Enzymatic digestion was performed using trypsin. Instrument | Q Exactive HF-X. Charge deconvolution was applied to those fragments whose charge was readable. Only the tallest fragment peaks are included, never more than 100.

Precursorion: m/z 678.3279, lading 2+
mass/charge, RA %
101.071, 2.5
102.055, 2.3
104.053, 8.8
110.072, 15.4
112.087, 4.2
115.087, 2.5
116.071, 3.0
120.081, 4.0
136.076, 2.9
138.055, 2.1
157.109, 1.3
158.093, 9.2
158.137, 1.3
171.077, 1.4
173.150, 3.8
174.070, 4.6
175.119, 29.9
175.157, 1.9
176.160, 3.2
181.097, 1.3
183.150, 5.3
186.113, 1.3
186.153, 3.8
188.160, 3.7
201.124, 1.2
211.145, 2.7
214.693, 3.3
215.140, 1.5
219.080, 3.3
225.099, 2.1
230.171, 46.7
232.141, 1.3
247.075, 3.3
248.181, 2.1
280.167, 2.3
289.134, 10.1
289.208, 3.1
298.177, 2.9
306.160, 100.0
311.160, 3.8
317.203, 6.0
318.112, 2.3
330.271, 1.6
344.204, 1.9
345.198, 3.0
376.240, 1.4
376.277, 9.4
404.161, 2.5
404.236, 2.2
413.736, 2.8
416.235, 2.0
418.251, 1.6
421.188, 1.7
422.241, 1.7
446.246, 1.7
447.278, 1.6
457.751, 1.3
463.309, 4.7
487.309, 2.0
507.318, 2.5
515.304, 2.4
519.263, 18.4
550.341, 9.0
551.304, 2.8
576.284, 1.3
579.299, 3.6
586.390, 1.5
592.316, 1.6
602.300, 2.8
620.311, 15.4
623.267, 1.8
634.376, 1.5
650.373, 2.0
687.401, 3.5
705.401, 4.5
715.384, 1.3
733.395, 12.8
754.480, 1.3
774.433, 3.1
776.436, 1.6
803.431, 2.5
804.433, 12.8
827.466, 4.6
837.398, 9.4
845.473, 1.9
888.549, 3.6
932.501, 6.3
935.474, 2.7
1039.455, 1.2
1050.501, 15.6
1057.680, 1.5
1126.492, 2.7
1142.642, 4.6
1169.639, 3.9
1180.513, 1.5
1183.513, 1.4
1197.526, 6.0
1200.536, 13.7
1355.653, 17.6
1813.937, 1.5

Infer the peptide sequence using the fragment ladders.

The neutral mass calculated from the precursor m/z 678.3279 and charge 2+ is 1354.641 Da.

Reading the y ions from the C-terminus, with water plus a proton (19.018) as the start:
y1 175.119: +156.101 = R
y2 306.160: +131.041 = M
y3 421.188: +115.028 = D
y5 623.267: +202.079 = possibly A + M, or T + T
y7 837.398: +214.131 = possibly L/I + T
y9 1039.455: +202.057 = possibly D + S
Intact peptide (MH+) less the final y ion: 316.19 = S with the terminal +229.16

Start at 1.007 (a proton) and follow the b series from the N-terminus:
b1 317.203: +316.196 = S with the terminal +229.16
b2 404.236: +87.033 = S
b3 519.263: +115.027 = D
b4 620.311: +101.048 = T
b5 733.395: +113.084 = L/I
b6 804.433: +71.038 = A
b7 935.474: +131.041 = M
b8 1050.501: +115.027 = D
Going from the last b ion to the whole peptide (MH+ minus water): 287.14 = possibly M + R, or T + W

For the matched peptide, (tmt)-SSDTLAMDMR, the calculated mass is 1354.642 Da. The masses do not tell L from I, so that choice is not read from the ladders.

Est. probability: 0.99
Matched peaks: 104.053: imm(M), 112.087: imm(R-NH3), 157.109: y1-H2O, 158.093: y1-NH3, 175.119: y1, 215.140: internal-TL, 219.080: internal-MD-CO, 230.171: whole tag, 247.075: internal-MD, 289.134: y2-NH3, 289.208: a1, 306.160: y2, 317.203: b1, 318.112: internal-AMD, 376.240: a2, 404.161: y3-NH3, 404.236: b2, 421.188: y3, 519.263: b3, 592.316: a4, 602.300: b4-H2O, 620.311: b4, 623.267: y5, 705.401: a5, 715.384: b5-H2O, 733.395: b5, 776.436: a6, 804.433: b6, 837.398: y7, 935.474: b7, 1039.455: y9, 1050.501: b8, 1355.653: precursor